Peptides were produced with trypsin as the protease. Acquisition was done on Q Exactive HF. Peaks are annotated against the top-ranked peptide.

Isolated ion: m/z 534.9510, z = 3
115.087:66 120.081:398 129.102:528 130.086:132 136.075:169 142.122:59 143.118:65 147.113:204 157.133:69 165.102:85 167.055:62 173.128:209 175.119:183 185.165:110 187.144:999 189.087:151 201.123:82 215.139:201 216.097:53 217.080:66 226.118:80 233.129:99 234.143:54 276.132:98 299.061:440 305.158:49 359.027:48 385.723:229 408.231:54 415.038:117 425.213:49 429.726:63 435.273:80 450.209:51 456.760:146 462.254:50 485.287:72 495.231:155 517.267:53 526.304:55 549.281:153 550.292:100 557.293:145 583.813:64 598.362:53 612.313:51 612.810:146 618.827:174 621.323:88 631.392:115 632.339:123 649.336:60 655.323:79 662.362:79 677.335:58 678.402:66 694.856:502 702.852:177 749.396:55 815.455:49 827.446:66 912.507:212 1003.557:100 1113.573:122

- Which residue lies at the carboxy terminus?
  The residue is arginine (R).

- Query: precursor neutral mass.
  M = (m/z − 1.00728) × 3 = 1601.831 Da.

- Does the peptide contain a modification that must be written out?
  None.

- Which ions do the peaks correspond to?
  120.081 -> imm. F, 175.119 -> y1, 187.144 -> a2, 215.139 -> b2, 216.097 -> QS internal, 408.231 -> y6²⁺, 435.273 -> y3, 456.760 -> y7²⁺, 550.292 -> y4, 557.293 -> y9²⁺, 612.313 -> y10-H2O²⁺, 612.810 -> y10-NH3²⁺, 621.323 -> y10²⁺, 678.402 -> y5, 694.856 -> y11²⁺, 815.455 -> y6, 912.507 -> y7, 1113.573 -> y9

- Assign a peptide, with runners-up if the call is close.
  TIFQSNPHKDFIR [0.99]

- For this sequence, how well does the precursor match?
  Expected m/z 534.9511; deviation -0.2 ppm.